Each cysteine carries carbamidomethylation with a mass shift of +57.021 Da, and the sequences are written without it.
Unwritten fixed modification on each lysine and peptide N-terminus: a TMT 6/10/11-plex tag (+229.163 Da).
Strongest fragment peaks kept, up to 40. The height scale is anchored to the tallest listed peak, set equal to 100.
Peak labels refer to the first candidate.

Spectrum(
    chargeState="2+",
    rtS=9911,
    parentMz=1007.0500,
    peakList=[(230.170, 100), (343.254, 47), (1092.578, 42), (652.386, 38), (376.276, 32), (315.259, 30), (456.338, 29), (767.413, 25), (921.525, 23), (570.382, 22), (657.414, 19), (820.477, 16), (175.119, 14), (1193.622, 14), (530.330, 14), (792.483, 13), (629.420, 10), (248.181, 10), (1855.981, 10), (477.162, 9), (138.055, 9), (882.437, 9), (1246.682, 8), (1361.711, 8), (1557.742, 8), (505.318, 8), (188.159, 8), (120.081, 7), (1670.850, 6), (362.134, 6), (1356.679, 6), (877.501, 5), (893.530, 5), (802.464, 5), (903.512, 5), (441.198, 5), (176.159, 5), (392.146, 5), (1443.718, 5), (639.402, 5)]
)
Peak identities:
376.276: y1 +K
505.318: y2 +E
652.386: y3 +F
767.413: y4 +D
882.437: y5 +D
1092.578: y7 +PI
1193.622: y8 +T
1356.679: y9 +Y
1443.718: y10 +S
1670.850: y12 +LN
343.254: b1 +I
456.338: b2 +L
570.382: b3 +N
657.414: b4 +S
820.477: b5 +Y
921.525: b6 +T
1246.682: b9 +PID
1361.711: b10 +D
639.402: b4-H2O
802.464: b5-H2O
903.512: b6-H2O
315.259: a1
629.420: a4
792.483: a5
893.530: a6
392.146: DFE internal
441.198: PIDD internal
120.081: imm(F)
230.170: tag ion
Best candidate: ILNSYTPIDDFEK 99%
Mods: only the fixed ones; Formula: C87[13C]8H147N17[15N]2O28; Calculated mass: 2012.0872 Da; Error: -0.9 ppm; Protein match: Unconventional myosin-Vc (MYO5C, Q9NQX4); Organism: Homo sapiens; Measured neutral mass: 2012.085 Da; Residues the ladder does not order: P7-I8

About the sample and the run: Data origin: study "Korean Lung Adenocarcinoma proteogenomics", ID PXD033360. Organism: Homo sapiens. The sample: material: lung tissue; clinical group: never-smoker lung adenocarcinoma without EGFR or ALK alteration; extract: tryptic peptides, high-pH reversed-phase fraction, global proteome; fraction: 22. The proteins had been digested by trypsin. Fragmentation: HCD; instrument: Q Exactive.